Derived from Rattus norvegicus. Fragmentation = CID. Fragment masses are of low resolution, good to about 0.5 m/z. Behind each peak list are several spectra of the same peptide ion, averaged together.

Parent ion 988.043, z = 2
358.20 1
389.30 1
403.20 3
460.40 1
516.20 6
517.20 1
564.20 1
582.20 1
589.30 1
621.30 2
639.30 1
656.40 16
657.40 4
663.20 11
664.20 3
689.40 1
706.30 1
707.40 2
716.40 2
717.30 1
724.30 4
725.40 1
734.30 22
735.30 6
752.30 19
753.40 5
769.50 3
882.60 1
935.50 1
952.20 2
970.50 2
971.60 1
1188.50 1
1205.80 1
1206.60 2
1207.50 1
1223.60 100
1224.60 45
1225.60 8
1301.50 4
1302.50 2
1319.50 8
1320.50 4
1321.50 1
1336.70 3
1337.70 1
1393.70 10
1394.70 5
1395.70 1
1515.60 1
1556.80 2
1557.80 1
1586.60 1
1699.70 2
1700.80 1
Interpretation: FASLYGIPEDIIPVAIEK, tentative, 50% or FASIYGIPEDIIPVAIEK, tentative, 50%
Peak identities under the best match: 656.40 = y(6), 657.40 = y(6) M+1, 724.30 = a(7), 734.30 = b(7)-H2O, 752.30 = b(7), 753.40 = b(7) M+1, 769.50 = y(7), 1188.50 = b(11)-H2O, 1223.60 = y(11), 1224.60 = y(11) M+1, 1301.50 = b(12)-H2O, 1302.50 = b(12)-H2O M+1, 1319.50 = b(12), 1320.50 = b(12) M+1, 1336.70 = y(12), 1337.70 = y(12) M+1, 1393.70 = y(13), 1394.70 = y(13) M+1, 1556.80 = y(14), 1557.80 = y(14) M+1